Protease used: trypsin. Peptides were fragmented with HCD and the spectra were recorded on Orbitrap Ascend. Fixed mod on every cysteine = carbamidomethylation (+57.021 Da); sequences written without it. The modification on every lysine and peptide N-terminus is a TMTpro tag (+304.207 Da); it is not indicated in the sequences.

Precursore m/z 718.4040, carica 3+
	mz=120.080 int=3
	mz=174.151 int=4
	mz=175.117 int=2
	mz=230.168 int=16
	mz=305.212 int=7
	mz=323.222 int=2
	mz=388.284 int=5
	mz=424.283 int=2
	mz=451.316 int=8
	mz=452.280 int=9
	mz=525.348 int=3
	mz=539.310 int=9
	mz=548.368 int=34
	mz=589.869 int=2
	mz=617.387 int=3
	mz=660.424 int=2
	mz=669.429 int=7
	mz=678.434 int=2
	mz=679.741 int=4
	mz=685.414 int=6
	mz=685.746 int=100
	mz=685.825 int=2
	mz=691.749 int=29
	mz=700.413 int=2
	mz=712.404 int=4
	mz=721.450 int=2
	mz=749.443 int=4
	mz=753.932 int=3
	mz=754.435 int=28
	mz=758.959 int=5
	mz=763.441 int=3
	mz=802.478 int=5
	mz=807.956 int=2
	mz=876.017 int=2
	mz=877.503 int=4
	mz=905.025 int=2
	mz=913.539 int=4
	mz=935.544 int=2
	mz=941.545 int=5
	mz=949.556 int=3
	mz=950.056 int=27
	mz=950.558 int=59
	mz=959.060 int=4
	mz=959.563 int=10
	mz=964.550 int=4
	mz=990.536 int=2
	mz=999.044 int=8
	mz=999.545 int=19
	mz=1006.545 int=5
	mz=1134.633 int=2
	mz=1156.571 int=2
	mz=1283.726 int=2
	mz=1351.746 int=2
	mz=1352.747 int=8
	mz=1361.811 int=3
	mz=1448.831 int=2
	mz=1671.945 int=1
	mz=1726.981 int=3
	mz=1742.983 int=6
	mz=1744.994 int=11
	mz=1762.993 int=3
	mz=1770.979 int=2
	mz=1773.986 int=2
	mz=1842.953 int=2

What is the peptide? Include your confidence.
FSPIQEKS(+79.97)PK (0.99)

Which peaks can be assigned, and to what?
y1 +K = 451.316, y2 +P = 548.368, y8^2+ = 807.956, b1 +F = 452.280, b2 +S = 539.310, b4 +PI = 749.443, b5 +Q = 877.503, b6 +E = 1006.545, y3-H3PO4 = 617.387, y4-H3PO4^2+ = 525.348, y5-H3PO4^2+ = 589.869, y8-H3PO4^2+ = 758.959, y9-H3PO4^2+ = 802.478, b8-H3PO4^2+ = 754.435, a1 = 424.283, a4 = 721.450, precursor-H3PO4^3+ = 685.746, precursor-H2O^3+ = 712.404, imm(F) = 120.080, tag ion = 305.212

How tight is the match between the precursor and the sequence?
Compared with the calculated m/z (718.4111), the error amounts to -9.9 ppm.

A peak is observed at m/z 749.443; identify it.
The peak at m/z 749.443 is b4: the first 4 residues (FSPI), charge 1+.

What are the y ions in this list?
y1, y2 and y8.

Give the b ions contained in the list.
b1, b2, b4, b5 and b6.